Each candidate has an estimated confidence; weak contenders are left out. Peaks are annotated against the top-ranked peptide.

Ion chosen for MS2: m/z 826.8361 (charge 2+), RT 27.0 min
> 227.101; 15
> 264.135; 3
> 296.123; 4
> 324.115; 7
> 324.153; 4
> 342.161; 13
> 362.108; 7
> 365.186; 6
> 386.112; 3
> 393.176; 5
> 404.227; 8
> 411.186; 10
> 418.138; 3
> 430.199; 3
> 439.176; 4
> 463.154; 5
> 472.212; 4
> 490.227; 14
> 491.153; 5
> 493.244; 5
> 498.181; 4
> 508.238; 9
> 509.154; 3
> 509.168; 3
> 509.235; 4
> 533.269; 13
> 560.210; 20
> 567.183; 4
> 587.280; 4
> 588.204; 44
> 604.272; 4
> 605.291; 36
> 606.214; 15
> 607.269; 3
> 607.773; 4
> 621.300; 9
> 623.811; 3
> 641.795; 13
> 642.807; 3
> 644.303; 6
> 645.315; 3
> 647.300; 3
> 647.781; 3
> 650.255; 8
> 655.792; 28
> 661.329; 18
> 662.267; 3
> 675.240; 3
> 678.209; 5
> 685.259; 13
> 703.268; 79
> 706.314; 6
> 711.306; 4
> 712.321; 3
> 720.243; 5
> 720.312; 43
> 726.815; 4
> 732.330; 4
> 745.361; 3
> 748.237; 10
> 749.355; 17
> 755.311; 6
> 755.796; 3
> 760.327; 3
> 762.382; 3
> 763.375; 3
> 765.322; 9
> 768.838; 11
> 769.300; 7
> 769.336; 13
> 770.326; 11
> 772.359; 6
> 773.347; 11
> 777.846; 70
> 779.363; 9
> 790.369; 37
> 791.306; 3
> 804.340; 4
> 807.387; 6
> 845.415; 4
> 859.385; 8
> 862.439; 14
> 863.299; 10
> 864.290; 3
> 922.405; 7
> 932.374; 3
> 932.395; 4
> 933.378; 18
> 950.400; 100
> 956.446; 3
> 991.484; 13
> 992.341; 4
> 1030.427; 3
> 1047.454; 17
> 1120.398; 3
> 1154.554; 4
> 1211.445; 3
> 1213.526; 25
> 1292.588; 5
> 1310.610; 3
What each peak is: {"y3 +PEP": 342.16, "y5 +PS[+79.9663]": 606.21, "y6 +P": 703.27, "y7 +C[+57.0215]": 863.30, "y8 +E": 992.34, "y9 +Q": 1120.40, "b3 +KFQ": 404.23, "b4 +E": 533.27, "b5 +Q": 661.33, "b6 +E": 790.37, "b7 +C[+57.0215]": 950.40, "b8 +P": 1047.45, "b12++": 769.30, "y2-H2O": 227.10, "y3-H2O": 324.15, "y4-H3PO4": 411.19, "y4-H2O": 491.15, "y5-H3PO4": 508.24, "y5-H2O": 588.20, "y6-H3PO4": 605.29, "y6-H2O": 685.26, "y7-H3PO4": 765.32, "b5-NH3": 644.30, "b6-H2O": 772.36, "b6-NH3": 773.35, "b7-H2O": 932.40, "b7-NH3": 933.38, "b8-NH3": 1030.43, "b10-H3PO4": 1213.53, "b10-H3PO4++": 607.27, "b11-H3PO4++": 655.79, "b12-H3PO4++": 720.31, "a7": 922.41, "precursor-H3PO4++": 777.85, "int(PPS[+79.9663])": 362.11, "int(QEC[+57.0215])": 418.14, "b10-H3PO4++ 13C": 607.77}
Interpretation: KFQEQEC[+57.0215]PPS[+79.9663]PEP (very strong, 99%)
Modifications: carbamidomethylation on C7 and phosphorylation on S10
Formula: C68H102N17O27PS
Calculated mass: 1651.6589 Da
Intensity explained: 66%
Source protein: Ras-related protein R-Ras2 (RRAS2, P62070)
Position in protein: 177-189
Neutral mass: 1651.658 Da
Residues the ladder does not order: K1-Q3, P9-S10, P11-E12

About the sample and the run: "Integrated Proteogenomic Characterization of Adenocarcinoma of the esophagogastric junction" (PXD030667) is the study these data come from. In terms of species, the sample is from Homo sapiens. Proteins were cut into peptides with trypsin. Note that the instrument was autoflex.